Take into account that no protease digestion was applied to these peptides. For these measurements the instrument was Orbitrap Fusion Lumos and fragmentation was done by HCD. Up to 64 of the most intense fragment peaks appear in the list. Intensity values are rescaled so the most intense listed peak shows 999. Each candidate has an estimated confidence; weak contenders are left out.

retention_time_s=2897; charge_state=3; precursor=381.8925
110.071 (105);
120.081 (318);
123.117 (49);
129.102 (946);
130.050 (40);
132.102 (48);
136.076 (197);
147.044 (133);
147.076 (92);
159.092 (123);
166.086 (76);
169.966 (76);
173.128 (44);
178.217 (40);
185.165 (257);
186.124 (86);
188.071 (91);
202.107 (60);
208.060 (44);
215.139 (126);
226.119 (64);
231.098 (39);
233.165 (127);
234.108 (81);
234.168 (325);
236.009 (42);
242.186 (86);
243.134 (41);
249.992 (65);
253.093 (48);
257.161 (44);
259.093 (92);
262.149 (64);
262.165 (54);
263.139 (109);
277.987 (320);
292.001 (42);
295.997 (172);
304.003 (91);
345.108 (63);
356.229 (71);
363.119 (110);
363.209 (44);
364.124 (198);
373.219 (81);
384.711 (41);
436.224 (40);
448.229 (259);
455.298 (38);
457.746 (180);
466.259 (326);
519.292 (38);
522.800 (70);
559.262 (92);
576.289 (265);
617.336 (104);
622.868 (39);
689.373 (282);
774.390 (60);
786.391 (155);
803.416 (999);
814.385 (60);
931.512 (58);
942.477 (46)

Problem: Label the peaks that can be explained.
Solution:
* 448.23 = y3 +SRW
* 576.29 = y4 +Q
* 689.37 = y5 +L
* 803.42 = y6 +N
* 931.51 = y7 +K
* 466.26 = y7++
* 522.80 = y8++ +I
* 455.30 = b4
* 559.26 = y4-NH3
* 786.39 = y6-NH3
* 457.75 = y7-NH3++
* 185.17 = a2
* 356.23 = internal-IKN
* 159.09 = imm. W

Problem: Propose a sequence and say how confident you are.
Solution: VIKNLQSRW
How sure: 99%
Also possible: none close

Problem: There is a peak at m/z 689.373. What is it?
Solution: m/z 689.373 corresponds to y5, i.e. the last 5 residues (LQSRW), charge 1+.

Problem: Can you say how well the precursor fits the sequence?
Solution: Theory gives m/z 381.8926; the error is then -0.3 ppm.